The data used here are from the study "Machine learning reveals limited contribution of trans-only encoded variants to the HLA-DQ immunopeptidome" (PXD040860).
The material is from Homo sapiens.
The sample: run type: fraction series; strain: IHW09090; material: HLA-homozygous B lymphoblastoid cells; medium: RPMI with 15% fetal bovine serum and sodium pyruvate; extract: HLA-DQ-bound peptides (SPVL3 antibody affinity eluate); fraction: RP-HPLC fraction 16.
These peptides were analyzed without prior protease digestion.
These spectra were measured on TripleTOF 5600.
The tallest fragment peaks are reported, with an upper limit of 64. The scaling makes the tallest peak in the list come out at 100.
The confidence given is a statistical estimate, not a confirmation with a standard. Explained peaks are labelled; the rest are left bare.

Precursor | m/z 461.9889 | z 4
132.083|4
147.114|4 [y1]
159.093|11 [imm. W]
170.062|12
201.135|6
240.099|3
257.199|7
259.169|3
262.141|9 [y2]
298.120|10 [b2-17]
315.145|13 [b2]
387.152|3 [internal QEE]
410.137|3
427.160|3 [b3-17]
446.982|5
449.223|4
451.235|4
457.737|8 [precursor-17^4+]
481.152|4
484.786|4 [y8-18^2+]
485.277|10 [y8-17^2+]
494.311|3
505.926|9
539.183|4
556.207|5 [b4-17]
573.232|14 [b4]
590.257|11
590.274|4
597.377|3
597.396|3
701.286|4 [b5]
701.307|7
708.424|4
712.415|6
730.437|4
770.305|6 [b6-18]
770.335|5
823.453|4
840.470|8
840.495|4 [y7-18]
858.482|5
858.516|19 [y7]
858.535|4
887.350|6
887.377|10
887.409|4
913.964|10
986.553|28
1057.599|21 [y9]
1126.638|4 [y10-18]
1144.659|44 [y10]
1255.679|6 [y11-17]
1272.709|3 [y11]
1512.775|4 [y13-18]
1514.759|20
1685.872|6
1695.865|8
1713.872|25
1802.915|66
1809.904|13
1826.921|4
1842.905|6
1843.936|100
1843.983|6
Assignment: WQEEQSAQAQRLKDK 0.99
PTMs: none | Molecular formula: C78H125N25O27 | Monoisotopic mass: 1843.9177 Da | Cleavages seen: 7 of 14 | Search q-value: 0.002